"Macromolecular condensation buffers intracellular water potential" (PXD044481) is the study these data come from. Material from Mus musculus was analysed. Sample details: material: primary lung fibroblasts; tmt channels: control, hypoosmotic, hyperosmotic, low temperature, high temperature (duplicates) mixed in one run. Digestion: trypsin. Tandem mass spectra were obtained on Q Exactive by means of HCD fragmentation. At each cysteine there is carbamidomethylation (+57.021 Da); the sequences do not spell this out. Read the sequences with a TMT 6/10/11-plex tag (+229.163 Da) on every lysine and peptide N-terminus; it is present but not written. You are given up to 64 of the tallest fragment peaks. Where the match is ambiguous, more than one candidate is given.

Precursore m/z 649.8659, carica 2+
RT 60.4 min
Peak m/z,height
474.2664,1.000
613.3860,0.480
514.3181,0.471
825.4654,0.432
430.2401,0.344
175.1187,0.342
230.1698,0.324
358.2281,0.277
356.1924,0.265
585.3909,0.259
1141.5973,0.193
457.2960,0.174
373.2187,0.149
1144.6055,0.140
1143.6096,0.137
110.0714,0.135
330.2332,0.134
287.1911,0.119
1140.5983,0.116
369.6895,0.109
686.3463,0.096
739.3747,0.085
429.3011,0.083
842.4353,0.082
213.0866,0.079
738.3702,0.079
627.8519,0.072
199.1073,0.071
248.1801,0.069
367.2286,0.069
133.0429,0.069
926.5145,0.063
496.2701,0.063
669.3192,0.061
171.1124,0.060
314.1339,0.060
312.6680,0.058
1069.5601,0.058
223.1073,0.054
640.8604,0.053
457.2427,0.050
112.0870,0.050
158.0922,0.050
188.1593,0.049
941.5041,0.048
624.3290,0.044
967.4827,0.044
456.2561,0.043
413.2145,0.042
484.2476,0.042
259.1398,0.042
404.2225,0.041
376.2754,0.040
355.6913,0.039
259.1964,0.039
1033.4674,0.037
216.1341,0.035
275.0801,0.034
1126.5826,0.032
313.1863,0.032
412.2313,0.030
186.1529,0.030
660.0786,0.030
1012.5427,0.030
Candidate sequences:
1. GAVGVPDTPTR (prob. 0.99)
Modified residues: only the fixed ones | Mass error: -1.6 ppm | Explained intensity: 69% | Bonds covered: 8 of 10 | Protein match: Integrin beta-4 (Itgb4, A2A863) | Protein positions: 1519-1529 | Organism: Mus musculus | Precursor neutral mass: 1297.717 Da | Order taken from the database: P6-D7, P9-T10
Annotation:
y4	474.27
b5	613.39
b4	514.32
b7	825.47
y1	175.12
intact tag	230.17
b2	358.23
y3-NH3	356.19
a5	585.39
b3	457.30
y3	373.22
a2	330.23
b1	287.19
y6	686.35
a3	429.30
y8	842.44
internal-PD	213.09
internal-TP	199.11
b8	926.51
y6-NH3	669.32
internal-AV	171.11
internal-PDT	314.13
prec-H2O^2+	640.86
y4-NH3	457.24
immonium R-NH3	112.09
y1-NH3	158.09
y9	941.50
y4-H2O	456.26
y2-NH3	259.14
a1	259.20
y10	1012.54